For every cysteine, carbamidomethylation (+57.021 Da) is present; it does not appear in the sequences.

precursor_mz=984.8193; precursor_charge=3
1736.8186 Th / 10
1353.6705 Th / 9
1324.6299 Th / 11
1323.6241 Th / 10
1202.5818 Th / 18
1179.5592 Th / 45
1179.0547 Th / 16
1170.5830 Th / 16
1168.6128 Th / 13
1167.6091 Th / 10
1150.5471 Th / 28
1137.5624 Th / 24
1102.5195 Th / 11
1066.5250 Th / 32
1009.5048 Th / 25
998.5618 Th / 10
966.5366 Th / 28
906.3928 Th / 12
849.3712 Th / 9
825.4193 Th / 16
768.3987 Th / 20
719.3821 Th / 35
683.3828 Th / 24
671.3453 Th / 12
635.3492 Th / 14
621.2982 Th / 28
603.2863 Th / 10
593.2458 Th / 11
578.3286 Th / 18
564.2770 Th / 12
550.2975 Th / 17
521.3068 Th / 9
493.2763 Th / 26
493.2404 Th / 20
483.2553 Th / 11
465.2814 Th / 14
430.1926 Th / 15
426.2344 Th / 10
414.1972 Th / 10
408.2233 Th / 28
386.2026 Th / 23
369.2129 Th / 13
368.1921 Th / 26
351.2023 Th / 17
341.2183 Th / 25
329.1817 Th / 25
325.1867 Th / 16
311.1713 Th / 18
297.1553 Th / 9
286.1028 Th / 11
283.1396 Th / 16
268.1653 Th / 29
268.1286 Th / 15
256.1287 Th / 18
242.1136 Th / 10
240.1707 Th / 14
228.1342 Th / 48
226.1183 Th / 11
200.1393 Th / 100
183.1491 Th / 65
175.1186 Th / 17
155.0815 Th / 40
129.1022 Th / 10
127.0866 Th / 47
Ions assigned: 175.1186 y1+ +R, 683.3828 y7+, 966.5366 y10+ +P[+15.9949]GL, 1167.6091 y13+ +GGS, 1353.6705 y15+ +GE, 155.0815 b2+ +GP, 226.1183 b3+ +A, 283.1396 b4+ +G, 493.2763 b6+ +PI, 550.2975 b7+ +G, 127.0866 a2+, 465.2814 a6+, 1168.6128 y13+ isotope
Possible peptides:
#1 GPAGPIGP[+15.9949]P[+15.9949]GPAGQP[+15.9949]GDKGEGGSP[+15.9949]GLP[+15.9949]GIAGPR, probability 15%
#2 GPAGPIGPP[+15.9949]GP[+15.9949]AGQP[+15.9949]GDKGEGGSP[+15.9949]GLP[+15.9949]GIAGPR, probability 15%
#3 GPAGPIGP[+15.9949]P[+15.9949]GP[+15.9949]AGQPGDKGEGGSP[+15.9949]GLP[+15.9949]GIAGPR, probability 5%

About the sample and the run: The study's record names Homo sapiens and Mus musculus. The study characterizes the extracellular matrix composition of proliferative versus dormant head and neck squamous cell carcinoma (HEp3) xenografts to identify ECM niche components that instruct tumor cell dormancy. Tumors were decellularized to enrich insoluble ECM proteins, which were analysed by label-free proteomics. Sample details: strain: HEp3; material: tumor xenograft; health: head and neck squamous cell carcinoma; tumor state: proliferative; extract: decellularized ECM-enriched insoluble fraction. Protein cleavage by trypsin. The measurements were made on LTQ Orbitrap Velos.